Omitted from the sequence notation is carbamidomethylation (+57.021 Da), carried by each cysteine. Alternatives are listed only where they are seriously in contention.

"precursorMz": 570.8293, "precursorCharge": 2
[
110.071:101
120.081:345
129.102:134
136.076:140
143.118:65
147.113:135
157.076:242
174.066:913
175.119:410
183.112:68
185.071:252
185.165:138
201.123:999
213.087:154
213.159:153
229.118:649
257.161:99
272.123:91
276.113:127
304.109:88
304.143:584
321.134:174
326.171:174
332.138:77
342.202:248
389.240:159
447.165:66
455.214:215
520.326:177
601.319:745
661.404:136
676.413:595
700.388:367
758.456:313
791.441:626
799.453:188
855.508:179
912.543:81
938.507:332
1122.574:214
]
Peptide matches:
  DLLVVPDLEK [99%]
Formula: C52H89N11O17
Calculated mass: 1139.6438 Da
Precursor error: +0.2 ppm
Cleavages seen: 6 of 9
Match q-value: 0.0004
Protein: glutathione transferase (LOC118272232, A0A9R0DME1)
Taxon: Spodoptera frugiperda
Precursor neutral mass: 1139.644 Da
Order not shown by the fragments: D1-L2, P6-D7, L8-E9
Peak annotations:
m/z 201.123: a2
m/z 601.319: y5
m/z 229.118: b2
m/z 700.388: y6
m/z 342.202: b3
m/z 455.214: PDLE internal
m/z 799.453: y7
m/z 326.171: PDL internal
m/z 389.240: y3
m/z 147.113: y1
m/z 129.102: y1-H2O
m/z 912.543: y8

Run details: Organisms in this study: Spodoptera frugiperda and Trichoplusia ni. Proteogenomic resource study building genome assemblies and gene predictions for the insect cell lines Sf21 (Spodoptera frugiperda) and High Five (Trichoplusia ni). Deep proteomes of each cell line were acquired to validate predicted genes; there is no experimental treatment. Experimental condition: strain: Sf21; material: cells; extract: tryptic peptides, high pH reversed-phase prefractionated; method: MaxQuant Andromeda peak list, HCD FTMS. Protease: trypsin. Multiply charged fragments may be listed at their singly charged m/z, since the data were charge-deconvoluted.